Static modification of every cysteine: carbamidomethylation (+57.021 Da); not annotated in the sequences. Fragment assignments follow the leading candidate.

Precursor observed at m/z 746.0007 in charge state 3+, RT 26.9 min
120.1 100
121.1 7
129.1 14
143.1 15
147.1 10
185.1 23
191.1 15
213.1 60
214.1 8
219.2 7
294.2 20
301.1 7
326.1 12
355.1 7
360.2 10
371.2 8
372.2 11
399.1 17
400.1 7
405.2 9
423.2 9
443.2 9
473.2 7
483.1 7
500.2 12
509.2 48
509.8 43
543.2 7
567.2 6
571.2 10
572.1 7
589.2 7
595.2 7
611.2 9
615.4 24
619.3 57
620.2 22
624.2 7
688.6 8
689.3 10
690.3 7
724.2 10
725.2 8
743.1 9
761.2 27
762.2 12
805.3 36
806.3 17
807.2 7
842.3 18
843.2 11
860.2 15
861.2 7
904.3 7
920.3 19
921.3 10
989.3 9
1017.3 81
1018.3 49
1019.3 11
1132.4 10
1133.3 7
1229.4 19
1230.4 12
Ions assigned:
147.1	y1 +K
294.2	y2 +F
423.2	y3 +E
619.3	y5 +PV
805.3	y7 +GE
920.3	y8 +D
1017.3	y9 +P
509.2	y9++
1132.4	y10 +D
1229.4	y11 +P
615.4	y11++
689.3	y12++ +F
219.2	b2 +SM
589.2	b8
761.2	b10 +GD
860.2	b11 +V
405.2	y3-H2O
571.2	b8-H2O
743.1	b10-H2O
842.3	b11-H2O
989.3	b12-H2O
500.2	b7-H2O or y9-H2O++
120.1	immonium F
620.2	y5 M+1
762.2	b10 M+1
806.3	y7 M+1
843.2	b11-H2O M+1
861.2	b11 M+1
921.3	y8 M+1
1018.3	y9 M+1
1133.3	y10 M+1
1230.4	y11 M+1
ID: SMGGGAGAGDVFPDPDGEPVEFK
Probability: 0.99
Precursor error: +0.6 ppm | Observed mass: 2234.980 Da

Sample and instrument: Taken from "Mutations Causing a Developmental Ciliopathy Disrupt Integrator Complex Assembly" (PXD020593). Species listed for the study: Drosophila melanogaster and Homo sapiens. Enzyme used for proteolysis: trypsin. Mass spectrometer: Orbitrap Fusion. Fragment masses are of low resolution, good to about 0.5 m/z.